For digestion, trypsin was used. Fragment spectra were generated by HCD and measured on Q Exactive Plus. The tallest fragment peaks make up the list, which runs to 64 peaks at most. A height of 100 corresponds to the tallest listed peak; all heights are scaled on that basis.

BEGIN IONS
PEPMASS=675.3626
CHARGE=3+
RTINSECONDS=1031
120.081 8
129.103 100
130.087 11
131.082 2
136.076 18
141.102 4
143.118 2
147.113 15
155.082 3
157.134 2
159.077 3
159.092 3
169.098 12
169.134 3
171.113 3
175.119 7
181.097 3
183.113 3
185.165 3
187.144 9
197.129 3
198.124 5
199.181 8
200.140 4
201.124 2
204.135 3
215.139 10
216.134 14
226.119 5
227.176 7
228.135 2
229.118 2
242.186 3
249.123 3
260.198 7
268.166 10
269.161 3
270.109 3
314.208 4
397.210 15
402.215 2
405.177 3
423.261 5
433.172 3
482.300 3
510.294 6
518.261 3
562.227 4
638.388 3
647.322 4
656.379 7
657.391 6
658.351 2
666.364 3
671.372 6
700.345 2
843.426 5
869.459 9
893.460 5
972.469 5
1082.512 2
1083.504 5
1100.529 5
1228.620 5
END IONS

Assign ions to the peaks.
y1 = 147.113, y2 = 260.198, y3 = 423.261, y5 = 671.372, y7 = 843.426, y8 = 972.469, y9 = 1100.529, y10 = 1228.620, y15(2+) = 869.459, b2 = 159.077, b5(2+) = 228.135, y1-H2O = 129.103, y1-NH3 = 130.087, y2-H2O = 242.186, y9-H2O = 1082.512, y9-NH3 = 1083.504, b3-H2O = 269.161, a2 = 131.082, internal-PAV = 268.166, internal-PAVE = 397.210, internal-PAVEI = 510.294, internal-PAVEIK = 638.388, imm. F = 120.081, imm. Y = 136.076

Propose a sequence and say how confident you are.
ASKPAVEIKQEGDTFYIK [secure]

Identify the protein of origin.
Cellular retinoic acid-binding protein 2 (CRABP2, P29373), residues 37 to 54.

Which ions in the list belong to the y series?
y1, y2, y3, y5, y7, y8, y9, y10 and y15.

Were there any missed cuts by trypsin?
Cleavage was missed after K9, for a total of 1.